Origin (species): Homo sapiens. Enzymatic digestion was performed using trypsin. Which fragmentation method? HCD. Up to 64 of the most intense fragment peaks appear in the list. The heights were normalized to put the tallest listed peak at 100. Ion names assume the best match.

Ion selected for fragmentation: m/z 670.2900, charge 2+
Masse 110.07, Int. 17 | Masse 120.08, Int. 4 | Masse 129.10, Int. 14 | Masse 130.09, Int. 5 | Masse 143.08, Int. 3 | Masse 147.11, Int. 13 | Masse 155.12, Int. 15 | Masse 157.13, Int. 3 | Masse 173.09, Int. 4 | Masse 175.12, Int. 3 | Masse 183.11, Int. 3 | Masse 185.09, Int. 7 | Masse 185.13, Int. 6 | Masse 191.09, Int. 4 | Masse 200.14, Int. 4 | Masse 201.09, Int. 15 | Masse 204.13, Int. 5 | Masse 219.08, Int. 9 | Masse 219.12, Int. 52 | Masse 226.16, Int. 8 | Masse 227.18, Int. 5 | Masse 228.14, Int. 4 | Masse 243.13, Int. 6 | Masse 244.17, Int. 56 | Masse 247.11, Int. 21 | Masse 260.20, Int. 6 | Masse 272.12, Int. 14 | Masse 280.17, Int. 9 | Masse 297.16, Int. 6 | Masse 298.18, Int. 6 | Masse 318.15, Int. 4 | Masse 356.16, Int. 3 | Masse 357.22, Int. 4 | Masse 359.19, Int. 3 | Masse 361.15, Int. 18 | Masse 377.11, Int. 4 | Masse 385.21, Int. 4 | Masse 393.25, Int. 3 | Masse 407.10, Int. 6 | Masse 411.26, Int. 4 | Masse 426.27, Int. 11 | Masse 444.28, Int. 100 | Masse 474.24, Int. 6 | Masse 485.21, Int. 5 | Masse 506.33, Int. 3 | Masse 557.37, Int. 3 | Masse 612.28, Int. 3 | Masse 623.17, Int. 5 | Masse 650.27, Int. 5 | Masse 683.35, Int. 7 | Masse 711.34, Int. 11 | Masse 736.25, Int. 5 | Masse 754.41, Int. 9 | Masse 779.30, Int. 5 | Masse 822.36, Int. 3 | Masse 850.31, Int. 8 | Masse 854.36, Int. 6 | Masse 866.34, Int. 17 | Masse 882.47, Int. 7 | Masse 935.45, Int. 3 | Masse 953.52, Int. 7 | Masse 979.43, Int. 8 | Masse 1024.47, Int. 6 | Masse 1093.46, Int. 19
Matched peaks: y1-H2O = 129.10, y1-NH3 = 130.09, y1 = 147.11, b2-CH4SO = 183.11, a2 = 219.12, y2-H2O = 226.16, y2 = 244.17, b2 = 247.11, b3-CH4SO = 297.16, y3 = 359.19, b3 = 361.15, SEC[Carbamidomethyl] internal = 377.11, C[Carbamidomethyl]MD internal = 407.10, b4 = 474.24, y5 = 650.27, y6 = 779.30, y7 = 866.34, y8 = 979.43, y9 = 1093.46
Ranked matches:
#1 M[Oxidation]VNLSEC[Carbamidomethyl]MDPK (99%)
Theoretical neutral mass: 1338.5618 Da
Intensity explained: 42%
Bond coverage: 8 of 10
Protein match: Ubiquitin-like modifier-activating enzyme ATG7 (ATG7, O95352)
Location: 316-326